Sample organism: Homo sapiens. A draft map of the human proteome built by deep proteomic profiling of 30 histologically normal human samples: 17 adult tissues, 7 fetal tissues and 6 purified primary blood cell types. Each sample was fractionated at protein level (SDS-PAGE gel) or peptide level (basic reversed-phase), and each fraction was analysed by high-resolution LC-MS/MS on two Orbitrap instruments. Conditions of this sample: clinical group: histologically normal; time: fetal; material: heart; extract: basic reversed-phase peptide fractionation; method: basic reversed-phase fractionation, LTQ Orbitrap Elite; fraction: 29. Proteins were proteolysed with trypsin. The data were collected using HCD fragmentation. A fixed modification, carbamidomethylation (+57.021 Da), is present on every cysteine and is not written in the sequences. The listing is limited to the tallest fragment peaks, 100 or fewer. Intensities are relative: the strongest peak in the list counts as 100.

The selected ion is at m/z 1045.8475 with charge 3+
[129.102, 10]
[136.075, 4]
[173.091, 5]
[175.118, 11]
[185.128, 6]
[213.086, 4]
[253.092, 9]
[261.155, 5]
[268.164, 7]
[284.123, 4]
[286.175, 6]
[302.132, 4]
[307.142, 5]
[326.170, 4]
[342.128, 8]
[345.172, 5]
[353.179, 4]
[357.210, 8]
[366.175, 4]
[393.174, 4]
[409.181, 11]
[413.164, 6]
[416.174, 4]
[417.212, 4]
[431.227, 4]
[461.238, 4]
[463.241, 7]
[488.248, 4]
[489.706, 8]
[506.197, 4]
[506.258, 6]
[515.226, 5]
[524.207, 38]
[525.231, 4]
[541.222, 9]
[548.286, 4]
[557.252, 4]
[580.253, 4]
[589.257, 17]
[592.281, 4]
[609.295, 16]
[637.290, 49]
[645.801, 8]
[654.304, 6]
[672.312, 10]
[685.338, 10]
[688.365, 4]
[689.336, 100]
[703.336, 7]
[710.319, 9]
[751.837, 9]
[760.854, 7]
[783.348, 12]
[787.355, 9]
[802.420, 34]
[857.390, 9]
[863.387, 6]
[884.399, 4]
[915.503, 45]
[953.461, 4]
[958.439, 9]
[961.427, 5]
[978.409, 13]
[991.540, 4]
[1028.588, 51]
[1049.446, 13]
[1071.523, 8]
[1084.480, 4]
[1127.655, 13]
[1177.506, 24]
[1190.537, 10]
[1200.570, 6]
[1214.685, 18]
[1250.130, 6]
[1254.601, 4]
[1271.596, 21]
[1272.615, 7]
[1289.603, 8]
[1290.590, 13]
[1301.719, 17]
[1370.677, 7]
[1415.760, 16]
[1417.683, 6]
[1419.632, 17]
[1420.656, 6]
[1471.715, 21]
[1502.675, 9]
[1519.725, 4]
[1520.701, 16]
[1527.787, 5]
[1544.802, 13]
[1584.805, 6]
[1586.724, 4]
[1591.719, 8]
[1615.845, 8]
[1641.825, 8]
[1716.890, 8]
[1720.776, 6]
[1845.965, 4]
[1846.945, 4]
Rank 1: DGVHDIPEDAQLETAENSSVIIIPECKR, 99%
Mods: only the fixed ones
Chemical formula: C132H215N37O49S
Calculated monoisotopic mass: 3134.5190 Da
Mass error: +0.5 ppm
Cleavages seen: 22 of 27
Organism: Homo sapiens
Measured neutral mass: 3134.521 Da
Fragment ions:
689.34  y5
1028.59  y8
637.29  b6
915.50  y7
524.21  b5
802.42  y6
1177.51  b11
1214.69  y10
1301.72  y11
1419.63  b13
589.26  b11^2
609.30  a6
1415.76  y12
1049.45  b10
1127.66  y9
1290.59  b12
978.41  b9
1544.80  y13
409.18  b4
175.12  y1
672.31  y5-NH3
710.32  b13^2
1502.68  b14-H2O
541.22  int. PEDAQ
751.84  b14-H2O^2
787.36  b15-H2O^2
253.09  int. HD
342.13  int. PED
1615.85  y14
489.71  b9^2
1591.72  b15
1716.89  y15
645.80  b12^2
463.24  y3
1272.62  b24^2
1250.13  y22^2
1720.78  b16
413.16  int. PEDA
863.39  b8
654.30  int. PEDAQL
345.17  y5^2
961.43  b18^2
1527.79  y13-NH3
515.23  int. PECK
173.09  int. TA
366.18  int. HDI
416.17  int. TAEN
302.13  int. ETA
326.17  int. DIP
506.20  b5-H2O
592.28  y4
580.25  b11-H2O^2
525.23  b10^2
284.12  int. ETA-H2O